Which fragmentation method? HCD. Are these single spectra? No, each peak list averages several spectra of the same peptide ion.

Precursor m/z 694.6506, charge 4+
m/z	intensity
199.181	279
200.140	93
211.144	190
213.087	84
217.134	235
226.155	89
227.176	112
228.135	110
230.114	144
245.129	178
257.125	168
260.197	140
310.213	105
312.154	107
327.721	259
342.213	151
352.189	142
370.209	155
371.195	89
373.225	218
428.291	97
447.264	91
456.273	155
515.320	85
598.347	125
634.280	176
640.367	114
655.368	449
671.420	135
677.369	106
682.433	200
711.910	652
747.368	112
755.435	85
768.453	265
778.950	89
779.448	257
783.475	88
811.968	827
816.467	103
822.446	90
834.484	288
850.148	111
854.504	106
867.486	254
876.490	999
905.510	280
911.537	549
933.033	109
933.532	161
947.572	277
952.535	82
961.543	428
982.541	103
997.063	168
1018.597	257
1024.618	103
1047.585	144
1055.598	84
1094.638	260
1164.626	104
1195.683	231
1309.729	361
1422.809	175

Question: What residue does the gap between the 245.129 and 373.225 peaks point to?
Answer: With a residue mass of 128.095, lysine (K) matches the gap of 128.096.

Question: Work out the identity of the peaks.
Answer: 260.197 [y2+ +LK], 428.291 [y4+ +PA], 515.320 [y5+ +S], 671.420 [y6+ +R], 834.484 [y7+ +Y], 947.572 [y8+ +L], 1094.638 [y9+ +F], 1195.683 [y10+ +T], 598.347 [y10++], 1309.729 [y11+ +N], 655.368 [y11++], 1422.809 [y12+ +L], 711.910 [y12++], 768.453 [y13++ +L], 811.968 [y14++ +S], 876.490 [y15++ +E], 933.033 [y16++ +I], 961.543 [y17++ +G], 997.063 [y18++ +A], 1047.585 [y19++ +T], 245.129 [b2+ +PF], 373.225 [b3+ +K], 682.433 [b6+ +PLV], 783.475 [b7+ +T], 911.537 [b9+ +AG], 456.273 [b9++], 1024.618 [b10+ +I], 816.467 [y7-H2O+], 867.486 [y15-H2O++], 952.535 [y17-H2O++], 447.264 [b9-H2O++], 217.134 [a2+], 199.181 [internal-LL-CO], 200.140 [internal-LN-CO], 211.144 [internal-PL], 226.155 [internal-KP], 227.176 [internal-LL], 228.135 [internal-LN], 230.114 [internal-TAG], 310.213 [internal-PLV], 371.195 [internal-AGIE], 933.532 [y16++ isotope]

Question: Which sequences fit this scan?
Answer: PFKPLVTAGIESLLNTFLYRSPALK
Confidence: 99%

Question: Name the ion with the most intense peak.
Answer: At m/z 876.490: y15++, corresponding to the last 15 residues (ESLLNTFLYRSPALK), charge 2+.